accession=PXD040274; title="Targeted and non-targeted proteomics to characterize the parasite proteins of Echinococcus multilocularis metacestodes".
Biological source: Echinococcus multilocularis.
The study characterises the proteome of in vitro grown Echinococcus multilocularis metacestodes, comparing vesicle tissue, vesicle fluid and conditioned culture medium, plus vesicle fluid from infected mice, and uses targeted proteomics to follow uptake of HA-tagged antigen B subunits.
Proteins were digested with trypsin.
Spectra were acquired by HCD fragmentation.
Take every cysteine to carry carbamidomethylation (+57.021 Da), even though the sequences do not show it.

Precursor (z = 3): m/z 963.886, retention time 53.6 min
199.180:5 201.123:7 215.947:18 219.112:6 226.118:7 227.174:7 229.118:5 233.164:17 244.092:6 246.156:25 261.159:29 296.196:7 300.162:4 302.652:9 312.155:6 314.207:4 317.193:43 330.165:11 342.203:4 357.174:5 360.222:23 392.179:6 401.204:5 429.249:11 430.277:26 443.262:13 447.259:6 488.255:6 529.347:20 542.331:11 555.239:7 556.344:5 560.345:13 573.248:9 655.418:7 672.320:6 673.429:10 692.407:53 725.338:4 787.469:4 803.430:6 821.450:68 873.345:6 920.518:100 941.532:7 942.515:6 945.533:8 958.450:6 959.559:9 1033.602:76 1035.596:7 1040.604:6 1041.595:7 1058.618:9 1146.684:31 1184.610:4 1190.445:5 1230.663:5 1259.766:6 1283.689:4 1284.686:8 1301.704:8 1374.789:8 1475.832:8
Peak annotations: 246.156: y_2 +AR, 317.193: y_3 +A, 430.277: y_4 +L, 529.347: y_5 +V, 692.407: y_6 +Y, 821.450: y_7 +E, 920.518: y_8 +V, 1033.602: y_9 +L, 1146.684: y_10 +L, 1259.766: y_11 +L, 1374.789: y_12 +D, 1475.832: y_13 +T, 261.159: b_2 +LF, 447.259: b_4 +VS, 560.345: b_5 +L, 673.429: b_6 +L, 787.469: b_7 +N, 959.559: b_9 +TA, 1058.618: b_10 +V, 1230.663: b_12 +GD, 1301.704: b_13 +A, 300.162: y_3-17, 803.430: y_7-18, 429.249: b_4-18, 542.331: b_5-18, 655.418: b_6-18, 941.532: b_9-18, 942.515: b_9-17, 1040.604: b_10-18, 1041.595: b_10-17, 1283.689: b_13-18, 1284.686: b_13-17, 233.164: a_2, 199.180: internal LL-28, 201.123: internal SL, 227.174: internal LL, 229.118: internal DL, 244.092: internal GDA, 296.196: internal SLL-18, 312.155: internal LTD-18, 314.207: internal SLL, 330.165: internal LTD, 342.203: internal DLL, 357.174: internal GDAL, 392.179: internal VEY, 401.204: internal DALT
Ranked matches:
- LFVSLLNTAVGDALTDLLLVEYVLAAR [confident]
Modified residues: none
Theoretical neutral mass: 2888.6263 Da
Matched intensity: 83%
Bond coverage: 21 of 26
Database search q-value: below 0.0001
Residues whose order the peaks leave open: L1-F2, V3-S4, T8-A9, G11-D12, A26-R27